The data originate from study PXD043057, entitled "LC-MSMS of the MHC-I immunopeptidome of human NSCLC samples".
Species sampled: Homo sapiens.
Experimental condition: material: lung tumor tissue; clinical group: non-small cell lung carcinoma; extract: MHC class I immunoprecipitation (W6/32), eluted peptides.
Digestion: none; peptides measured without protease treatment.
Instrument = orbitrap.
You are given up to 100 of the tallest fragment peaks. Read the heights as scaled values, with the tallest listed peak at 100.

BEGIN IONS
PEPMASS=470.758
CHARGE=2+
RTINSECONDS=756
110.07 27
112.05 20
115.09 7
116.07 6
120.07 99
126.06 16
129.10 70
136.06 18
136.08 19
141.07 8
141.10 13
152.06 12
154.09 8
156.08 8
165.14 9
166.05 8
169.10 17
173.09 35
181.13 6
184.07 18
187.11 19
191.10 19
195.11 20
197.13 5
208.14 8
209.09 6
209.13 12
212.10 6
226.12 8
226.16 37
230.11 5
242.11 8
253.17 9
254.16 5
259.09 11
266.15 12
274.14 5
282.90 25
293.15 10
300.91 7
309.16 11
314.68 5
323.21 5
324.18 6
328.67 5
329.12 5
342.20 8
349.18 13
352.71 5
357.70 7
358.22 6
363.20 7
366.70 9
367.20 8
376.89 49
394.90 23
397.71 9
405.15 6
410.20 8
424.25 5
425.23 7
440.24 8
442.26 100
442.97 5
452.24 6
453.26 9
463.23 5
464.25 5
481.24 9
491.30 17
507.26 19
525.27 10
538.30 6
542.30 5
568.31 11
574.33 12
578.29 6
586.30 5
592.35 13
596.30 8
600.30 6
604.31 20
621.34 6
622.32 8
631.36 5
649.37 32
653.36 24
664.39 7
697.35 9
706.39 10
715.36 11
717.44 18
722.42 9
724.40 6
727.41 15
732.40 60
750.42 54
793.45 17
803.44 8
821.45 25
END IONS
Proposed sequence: KPPPATGTAT (very high, 99%)
Formula: C41H69N11O14
Monoisotopic mass: 939.5025 Da
Bonds covered: 7 of 9
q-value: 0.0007
Measured neutral mass: 939.501 Da
Stretches of unproven order: K1-P2, P4-A5
Ions assigned: 120.07 y1; 173.09 y2-H2O; 191.10 y2; 208.14 b2-H2O; 209.13 b2-NH3; 212.10 internal ATG-H2O; 226.16 b2; 230.11 internal ATG; 266.15 internal PPA; 274.14 y3-H2O; 323.21 b3; 363.20 internal PPPA; 366.70 b8-H2O++; 367.20 b8-NH3++; 464.25 internal PPPAT; 491.30 b5; 525.27 internal PPATGT; 574.33 b6-H2O; 592.35 b6; 600.30 y7-H2O; 631.36 b7-H2O; 649.37 b7; 697.35 y8-H2O; 715.36 y8; 722.42 a8; 732.40 b8-H2O; 750.42 b8; 793.45 a9; 803.44 b9-H2O; 821.45 b9